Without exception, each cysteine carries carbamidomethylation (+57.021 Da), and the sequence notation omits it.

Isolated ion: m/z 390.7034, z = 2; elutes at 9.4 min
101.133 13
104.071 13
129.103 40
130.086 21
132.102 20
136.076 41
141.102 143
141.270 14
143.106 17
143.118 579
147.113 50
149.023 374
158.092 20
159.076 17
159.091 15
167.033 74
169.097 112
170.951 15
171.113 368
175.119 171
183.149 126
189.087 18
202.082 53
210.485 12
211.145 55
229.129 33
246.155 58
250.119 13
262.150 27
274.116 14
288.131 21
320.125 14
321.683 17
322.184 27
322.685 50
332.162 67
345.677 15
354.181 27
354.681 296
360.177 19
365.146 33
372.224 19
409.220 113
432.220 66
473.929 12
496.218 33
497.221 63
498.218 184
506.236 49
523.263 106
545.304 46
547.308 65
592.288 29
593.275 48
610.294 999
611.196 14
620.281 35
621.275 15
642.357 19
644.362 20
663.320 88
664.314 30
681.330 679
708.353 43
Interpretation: VASNYAR
Match probability: 0.99
Formula: C33H53N11O11
Explained intensity: 59%
Cleavages seen: 6 of 6
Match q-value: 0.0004
Observed mass: 779.392 Da
Residues whose order the peaks leave open: none
Interpreted peaks: 175.119: y1; 246.155: y2; 409.220: y3; 523.263: y4; 610.294: y5; 681.330: y6; 171.113: b2; 158.092: y1-NH3; 229.129: y2-NH3; 506.236: y4-NH3; 592.288: y5-H2O; 663.320: y6-H2O; 332.162: y6-H2O 2+; 143.118: a2; 159.076: internal AS; 202.082: internal SN; 365.146: internal SNY; 136.076: imm Y

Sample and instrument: The sample was prepared from Marchantia polymorpha. The protease used was trypsin. MS instrument: Q Exactive Plus | fragmentation: HCD.